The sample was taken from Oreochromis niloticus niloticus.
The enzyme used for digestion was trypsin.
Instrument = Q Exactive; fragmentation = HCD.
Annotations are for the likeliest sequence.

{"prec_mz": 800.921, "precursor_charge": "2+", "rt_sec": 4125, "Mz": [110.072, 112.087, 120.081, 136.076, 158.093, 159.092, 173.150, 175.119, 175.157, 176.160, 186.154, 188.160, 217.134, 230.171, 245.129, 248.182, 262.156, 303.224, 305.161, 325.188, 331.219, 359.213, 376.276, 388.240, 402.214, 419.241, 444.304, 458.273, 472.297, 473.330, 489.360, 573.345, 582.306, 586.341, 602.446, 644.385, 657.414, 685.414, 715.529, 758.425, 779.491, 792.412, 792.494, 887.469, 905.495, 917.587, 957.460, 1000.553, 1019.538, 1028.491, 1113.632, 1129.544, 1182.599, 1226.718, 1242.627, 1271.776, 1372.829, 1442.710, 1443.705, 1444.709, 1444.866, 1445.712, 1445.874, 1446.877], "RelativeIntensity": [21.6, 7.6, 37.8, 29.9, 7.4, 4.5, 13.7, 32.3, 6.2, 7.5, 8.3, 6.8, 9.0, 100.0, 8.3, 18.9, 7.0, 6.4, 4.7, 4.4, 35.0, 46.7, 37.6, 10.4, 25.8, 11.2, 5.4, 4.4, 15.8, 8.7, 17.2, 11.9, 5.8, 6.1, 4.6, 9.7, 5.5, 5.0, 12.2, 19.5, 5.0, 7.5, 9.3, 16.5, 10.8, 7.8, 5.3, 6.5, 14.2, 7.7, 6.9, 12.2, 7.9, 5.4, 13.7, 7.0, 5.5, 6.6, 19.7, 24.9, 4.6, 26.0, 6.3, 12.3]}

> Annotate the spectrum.
y1 +R at 175.119 | y3 +PF at 419.241 | y4 +Y at 582.306 | y7 +NFN at 957.460 | y8 +A at 1028.491 | y9 +T at 1129.544 | y10 +I at 1242.627 | b1 +[TMT6plex]-E at 359.213 | b2 +I at 472.297 | b3 +T at 573.345 | b4 +A at 644.385 | b5 +N at 758.425 | b6 +F at 905.495 | b7 +N at 1019.538 | b8 +Y at 1182.599 | y1-NH3 at 158.093 | y2-NH3 at 305.161 | y3-NH3 at 402.214 | a1 at 331.219 | a2 at 444.304 | prec-NH3++ at 792.412 | internal-PF-CO at 217.134 | internal-PF at 245.129 | imm. R-NH3 at 112.087 | imm. F at 120.081 | imm. Y at 136.076 | tag ion at 230.171

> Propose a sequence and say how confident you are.
[TMT6plex]-EITANFNYPFR
ID confidence: 0.99
Probably mixed in: [TMT6plex]-TGPTVSDLILK[TMT6plex], 2+, precursor 801.50. Ions: y1 at 376.276 | b2 at 388.240 | y2 at 489.360 | b4 at 586.341 | y3 at 602.446 | b5 at 685.414 | y4 at 715.529 | b7 at 887.469 | y6 at 917.587 | b8 at 1000.553 | b9 at 1113.632 | b10 at 1226.718 | y10 at 1271.776